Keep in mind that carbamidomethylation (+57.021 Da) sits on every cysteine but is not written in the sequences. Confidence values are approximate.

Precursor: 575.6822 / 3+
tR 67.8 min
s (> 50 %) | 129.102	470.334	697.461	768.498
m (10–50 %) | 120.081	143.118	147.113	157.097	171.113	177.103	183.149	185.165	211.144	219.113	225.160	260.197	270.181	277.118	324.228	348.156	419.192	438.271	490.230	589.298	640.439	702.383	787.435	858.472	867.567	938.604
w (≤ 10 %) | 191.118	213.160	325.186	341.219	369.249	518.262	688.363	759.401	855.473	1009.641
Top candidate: GVIVAFEAAVAGGIPIIK (very strong, 99%)
Monoisotopic mass: 1724.0236 Da
Error: +0.7 ppm
Matched intensity: 87%
Bonds covered: 12 of 17
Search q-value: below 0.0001
Residues the ladder does not order: G1-V2, A5-E7, G13-I14, P15-I16
Identified fragments: immonium F = 120.081, a2 = 129.102, int(VA-CO) = 143.118, y1 = 147.113, b2 = 157.097, int(VA) = 171.113, int(IP-CO) = 183.149, int(VI-CO) = 185.165, int(AF-CO) = 191.118, int(IP) = 211.144, int(VI) = 213.160, int(AF) = 219.113, y2 = 260.197, b3 = 270.181, int(FE) = 277.118, int(IPI) = 324.228, int(GGIP) = 325.186, int(AFE) = 348.156, b4 = 369.249, int(AFEA) = 419.192, y4 = 470.334, y6 = 640.439, y7 = 697.461, y8 = 768.498, b8 = 787.435, b9 = 858.472, y9 = 867.567, y10 = 938.604, y11 = 1009.641

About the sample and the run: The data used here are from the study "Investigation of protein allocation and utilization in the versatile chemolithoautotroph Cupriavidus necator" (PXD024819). The analysed material came from Cupriavidus necator H16. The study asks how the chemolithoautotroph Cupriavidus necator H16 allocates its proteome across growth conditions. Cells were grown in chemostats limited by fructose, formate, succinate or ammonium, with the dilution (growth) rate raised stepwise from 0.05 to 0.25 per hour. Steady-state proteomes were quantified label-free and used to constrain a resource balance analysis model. Sample details: strain: H16 (DSM 428); genome: GCA_000009285.2; material: whole cells; setting: chemostat steady state; medium: minimal medium, ammonium limitation (fructose carbon source); dilution rate: 0.20 per hour. The proteins were cleaved with trypsin. The measurements used Q Exactive HF as the mass spectrometer and HCD for fragmentation.